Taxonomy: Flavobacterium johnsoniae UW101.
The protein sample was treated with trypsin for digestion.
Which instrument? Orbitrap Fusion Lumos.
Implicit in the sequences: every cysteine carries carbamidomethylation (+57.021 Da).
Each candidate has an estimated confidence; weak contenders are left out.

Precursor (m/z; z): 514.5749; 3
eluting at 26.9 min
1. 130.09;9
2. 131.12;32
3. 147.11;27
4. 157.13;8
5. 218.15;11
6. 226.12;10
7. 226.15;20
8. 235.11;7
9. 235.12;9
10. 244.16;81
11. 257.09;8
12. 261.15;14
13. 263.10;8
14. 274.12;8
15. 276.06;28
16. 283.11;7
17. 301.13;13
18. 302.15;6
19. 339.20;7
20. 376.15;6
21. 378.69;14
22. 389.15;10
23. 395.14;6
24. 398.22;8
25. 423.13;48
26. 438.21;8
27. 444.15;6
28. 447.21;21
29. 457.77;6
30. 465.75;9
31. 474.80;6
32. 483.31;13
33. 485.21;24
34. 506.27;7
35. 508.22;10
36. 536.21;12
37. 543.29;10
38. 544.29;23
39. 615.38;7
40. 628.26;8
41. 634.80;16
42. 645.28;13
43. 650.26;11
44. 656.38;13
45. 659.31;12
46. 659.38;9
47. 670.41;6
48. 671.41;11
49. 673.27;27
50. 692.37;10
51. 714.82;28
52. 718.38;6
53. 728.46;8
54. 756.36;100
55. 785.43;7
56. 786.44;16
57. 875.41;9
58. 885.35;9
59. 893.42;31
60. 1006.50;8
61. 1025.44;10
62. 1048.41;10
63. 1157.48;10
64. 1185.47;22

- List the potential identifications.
  LCDFIHPDYHPK - 0.99

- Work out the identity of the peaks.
  y1 = 147.11 | y2 = 244.16 | y4 = 544.29 | y5 = 659.31 | y6 = 756.36 | y6^2 = 378.69 | y7 = 893.42 | y7^2 = 447.21 | y8 = 1006.50 | y10^2 = 634.80 | y11^2 = 714.82 | b2 = 274.12 | b3 = 389.15 | b4 = 536.21 | y1-NH3 = 130.09 | y2-H2O = 226.15 | y7-H2O = 875.41 | y7-H2O^2 = 438.21 | a4 = 508.22 | internal DF-CO = 235.11 | internal HP = 235.12 | internal DF = 263.10 | internal CD = 276.06 | internal YH = 301.13 | internal PDY = 376.15 | internal FIH = 398.22 | internal CDF = 423.13

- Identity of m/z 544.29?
  mz=544.29; ion=y4; description=the last 4 residues (YHPK), charge 1+

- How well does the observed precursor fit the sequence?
  Error -6.7 ppm vs. calculated m/z 514.5784.

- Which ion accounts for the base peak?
  The ion observed at m/z 756.36 is y6. It represents the last 6 residues (PDYHPK), charge 1+.

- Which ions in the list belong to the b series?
  b2, b3 and b4.